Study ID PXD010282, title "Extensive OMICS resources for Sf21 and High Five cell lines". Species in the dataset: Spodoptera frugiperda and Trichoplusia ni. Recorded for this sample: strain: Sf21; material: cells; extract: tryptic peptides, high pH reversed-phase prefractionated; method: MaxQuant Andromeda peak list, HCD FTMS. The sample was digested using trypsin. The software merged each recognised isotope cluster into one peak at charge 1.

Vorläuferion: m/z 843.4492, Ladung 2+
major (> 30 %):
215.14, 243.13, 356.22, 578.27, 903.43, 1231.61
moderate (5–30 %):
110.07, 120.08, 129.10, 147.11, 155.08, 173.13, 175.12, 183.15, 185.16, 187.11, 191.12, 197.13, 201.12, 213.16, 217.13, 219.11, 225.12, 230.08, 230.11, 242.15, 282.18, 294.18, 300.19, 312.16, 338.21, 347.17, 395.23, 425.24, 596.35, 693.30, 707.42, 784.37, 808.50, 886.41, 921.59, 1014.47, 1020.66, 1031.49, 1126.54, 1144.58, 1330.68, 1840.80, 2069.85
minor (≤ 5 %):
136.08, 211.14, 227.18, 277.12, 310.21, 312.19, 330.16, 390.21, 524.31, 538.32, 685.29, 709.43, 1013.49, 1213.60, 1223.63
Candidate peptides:
1. ELLVSLQPIDGMTNR: 99%
Elemental formula: C72H124N20O24S
Theoretical neutral mass: 1684.8818 Da
Mass error: +1.2 ppm
Share of listed intensity explained: 68%
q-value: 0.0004
Neutral mass: 1684.884 Da
Order not shown by the fragments: E1-L2, P8-I9, G11-M12, T13-N14
Fragment matches:
173.13,int(SL-CO)
175.12,y1
183.15,int(PI-CO)
185.16,int(LV-CO)
187.11,int(VS)
201.12,int(SL)
211.14,int(PI)
213.16,int(LV)
215.14,a2
225.12,b2-H2O
227.18,int(LL)
242.15,int(LQ)
243.13,b2
282.18,int(LVS-H2O)
300.19,int(LVS)
338.21,b3-H2O
356.22,b3
390.21,y3
524.31,b5-H2O
578.27,y5
693.30,y6
886.41,y8-NH3
903.43,y8
1013.49,y9-H2O
1014.47,y9-NH3
1031.49,y9
1144.58,y10
1213.60,y11-H2O
1231.61,y11
1330.68,y12